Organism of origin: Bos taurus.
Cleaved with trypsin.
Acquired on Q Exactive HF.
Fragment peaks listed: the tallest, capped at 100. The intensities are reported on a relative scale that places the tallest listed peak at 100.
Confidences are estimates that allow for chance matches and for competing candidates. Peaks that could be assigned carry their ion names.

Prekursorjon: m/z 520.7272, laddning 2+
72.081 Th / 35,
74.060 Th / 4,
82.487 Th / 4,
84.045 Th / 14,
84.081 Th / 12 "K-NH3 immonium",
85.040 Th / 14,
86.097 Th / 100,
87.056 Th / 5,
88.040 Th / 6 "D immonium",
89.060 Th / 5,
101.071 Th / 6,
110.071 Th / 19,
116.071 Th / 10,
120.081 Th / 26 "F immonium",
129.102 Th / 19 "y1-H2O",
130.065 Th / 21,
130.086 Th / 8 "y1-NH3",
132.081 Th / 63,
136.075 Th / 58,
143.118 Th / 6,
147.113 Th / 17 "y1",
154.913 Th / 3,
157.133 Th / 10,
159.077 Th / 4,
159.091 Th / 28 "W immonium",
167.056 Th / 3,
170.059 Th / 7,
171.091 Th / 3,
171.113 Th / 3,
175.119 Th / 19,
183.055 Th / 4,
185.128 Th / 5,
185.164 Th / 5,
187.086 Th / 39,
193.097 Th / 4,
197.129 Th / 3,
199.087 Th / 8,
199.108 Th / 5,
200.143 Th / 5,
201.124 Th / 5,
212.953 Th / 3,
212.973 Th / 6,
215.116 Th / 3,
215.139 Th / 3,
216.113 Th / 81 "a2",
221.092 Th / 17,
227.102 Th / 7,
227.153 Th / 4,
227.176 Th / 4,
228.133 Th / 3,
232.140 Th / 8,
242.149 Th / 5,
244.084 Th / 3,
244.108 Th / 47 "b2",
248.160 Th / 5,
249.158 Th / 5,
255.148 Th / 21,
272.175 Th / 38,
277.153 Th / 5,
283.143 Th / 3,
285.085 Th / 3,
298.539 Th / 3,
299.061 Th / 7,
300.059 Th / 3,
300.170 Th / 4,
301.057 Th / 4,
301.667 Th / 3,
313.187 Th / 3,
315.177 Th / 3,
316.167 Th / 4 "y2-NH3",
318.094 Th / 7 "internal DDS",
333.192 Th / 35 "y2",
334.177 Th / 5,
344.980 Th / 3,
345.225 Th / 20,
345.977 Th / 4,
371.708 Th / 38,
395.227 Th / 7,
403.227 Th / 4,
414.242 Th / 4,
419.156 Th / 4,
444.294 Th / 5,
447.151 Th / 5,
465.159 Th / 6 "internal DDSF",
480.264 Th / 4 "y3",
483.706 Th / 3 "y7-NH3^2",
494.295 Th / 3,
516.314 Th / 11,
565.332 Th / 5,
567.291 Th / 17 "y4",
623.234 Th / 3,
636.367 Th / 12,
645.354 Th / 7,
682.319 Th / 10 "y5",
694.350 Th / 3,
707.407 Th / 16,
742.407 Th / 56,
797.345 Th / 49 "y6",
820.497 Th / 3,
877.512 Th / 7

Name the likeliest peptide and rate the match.
GWDDSFWK
Conf.: secure, 99%
Also possible: -
Another precursor seems to contribute: WLPELVER (2+), giving y1 175.119, b2 300.170, y3 403.227, y4 516.314, y5 645.354, y6 742.407